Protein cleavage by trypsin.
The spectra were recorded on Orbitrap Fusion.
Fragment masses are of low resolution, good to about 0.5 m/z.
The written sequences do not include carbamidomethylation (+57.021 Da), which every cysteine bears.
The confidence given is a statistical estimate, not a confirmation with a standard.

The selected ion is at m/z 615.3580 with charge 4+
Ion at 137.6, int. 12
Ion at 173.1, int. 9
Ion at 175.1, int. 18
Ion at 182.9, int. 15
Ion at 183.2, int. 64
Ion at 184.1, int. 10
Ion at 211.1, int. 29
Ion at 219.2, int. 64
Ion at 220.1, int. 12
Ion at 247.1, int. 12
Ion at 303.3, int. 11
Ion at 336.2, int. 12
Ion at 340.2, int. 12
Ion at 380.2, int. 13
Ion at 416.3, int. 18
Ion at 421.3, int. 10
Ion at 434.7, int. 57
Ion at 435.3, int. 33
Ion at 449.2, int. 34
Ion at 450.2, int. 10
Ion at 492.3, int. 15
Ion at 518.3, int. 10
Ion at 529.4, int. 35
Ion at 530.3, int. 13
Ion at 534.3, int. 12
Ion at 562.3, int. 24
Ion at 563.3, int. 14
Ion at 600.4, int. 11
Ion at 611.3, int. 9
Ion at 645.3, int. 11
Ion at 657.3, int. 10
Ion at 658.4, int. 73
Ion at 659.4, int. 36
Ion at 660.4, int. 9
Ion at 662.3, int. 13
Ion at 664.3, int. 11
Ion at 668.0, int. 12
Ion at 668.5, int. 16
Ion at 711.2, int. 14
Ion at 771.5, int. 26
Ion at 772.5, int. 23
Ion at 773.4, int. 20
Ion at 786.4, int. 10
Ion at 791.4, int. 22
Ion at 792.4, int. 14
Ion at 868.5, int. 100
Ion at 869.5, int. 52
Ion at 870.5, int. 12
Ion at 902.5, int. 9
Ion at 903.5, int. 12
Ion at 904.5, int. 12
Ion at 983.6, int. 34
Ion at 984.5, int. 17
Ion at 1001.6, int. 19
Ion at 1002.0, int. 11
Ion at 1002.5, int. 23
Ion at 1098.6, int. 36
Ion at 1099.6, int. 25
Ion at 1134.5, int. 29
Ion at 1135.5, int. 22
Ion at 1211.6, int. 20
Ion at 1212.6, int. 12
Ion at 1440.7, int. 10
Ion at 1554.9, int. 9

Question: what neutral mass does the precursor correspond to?
2457.403 Da, i.e. (m/z − 1.00728) × 4.

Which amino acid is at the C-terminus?
Arginine (R).

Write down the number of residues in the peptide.
Its length is 21 residues.

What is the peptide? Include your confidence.
VFPIPTHLLTQLDDPIEIIKR
Probability correct: 0.99

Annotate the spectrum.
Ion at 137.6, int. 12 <n/a>
Ion at 173.1, int. 9 <n/a>
Ion at 175.1, int. 18 <y1>
Ion at 182.9, int. 15 <n/a>
Ion at 183.2, int. 64 <n/a>
Ion at 184.1, int. 10 <n/a>
Ion at 211.1, int. 29 <n/a>
Ion at 219.2, int. 64 <a2>
Ion at 220.1, int. 12 <n/a>
Ion at 247.1, int. 12 <b2>
Ion at 303.3, int. 11 <y2>
Ion at 336.2, int. 12 <n/a>
Ion at 340.2, int. 12 <n/a>
Ion at 380.2, int. 13 <n/a>
Ion at 416.3, int. 18 <y3>
Ion at 421.3, int. 10 <n/a>
Ion at 434.7, int. 57 <y7++>
Ion at 435.3, int. 33 <n/a>
Ion at 449.2, int. 34 <n/a>
Ion at 450.2, int. 10 <n/a>
Ion at 492.3, int. 15 <y8++>
Ion at 518.3, int. 10 <n/a>
Ion at 529.4, int. 35 <y4>
Ion at 530.3, int. 13 <y4 isotope>
Ion at 534.3, int. 12 <n/a>
Ion at 562.3, int. 24 <n/a>
Ion at 563.3, int. 14 <n/a>
Ion at 600.4, int. 11 <n/a>
Ion at 611.3, int. 9 <n/a>
Ion at 645.3, int. 11 <n/a>
Ion at 657.3, int. 10 <n/a>
Ion at 658.4, int. 73 <y5>
Ion at 659.4, int. 36 <y5 isotope>
Ion at 660.4, int. 9 <n/a>
Ion at 662.3, int. 13 <n/a>
Ion at 664.3, int. 11 <n/a>
Ion at 668.0, int. 12 <y17+++>
Ion at 668.5, int. 16 <n/a>
Ion at 711.2, int. 14 <n/a>
Ion at 771.5, int. 26 <y6>
Ion at 772.5, int. 23 <n/a>
Ion at 773.4, int. 20 <n/a>
Ion at 786.4, int. 10 <n/a>
Ion at 791.4, int. 22 <n/a>
Ion at 792.4, int. 14 <n/a>
Ion at 868.5, int. 100 <y7>
Ion at 869.5, int. 52 <y7 isotope>
Ion at 870.5, int. 12 <n/a>
Ion at 902.5, int. 9 <y15++>
Ion at 903.5, int. 12 <n/a>
Ion at 904.5, int. 12 <n/a>
Ion at 983.6, int. 34 <y8>
Ion at 984.5, int. 17 <y8 isotope>
Ion at 1001.6, int. 19 <y17++>
Ion at 1002.0, int. 11 <n/a>
Ion at 1002.5, int. 23 <n/a>
Ion at 1098.6, int. 36 <y9>
Ion at 1099.6, int. 25 <y9 isotope>
Ion at 1134.5, int. 29 <n/a>
Ion at 1135.5, int. 22 <n/a>
Ion at 1211.6, int. 20 <y10>
Ion at 1212.6, int. 12 <y10 isotope>
Ion at 1440.7, int. 10 <y12>
Ion at 1554.9, int. 9 <n/a>

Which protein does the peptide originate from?
F420-0:Gamma-glutamyl ligase (Tery_4381, Q10WK3), residues 185 to 205.

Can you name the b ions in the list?
b2.

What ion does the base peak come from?
m/z 868.5 is y7: the last 7 residues (PIEIIKR), charge 1+.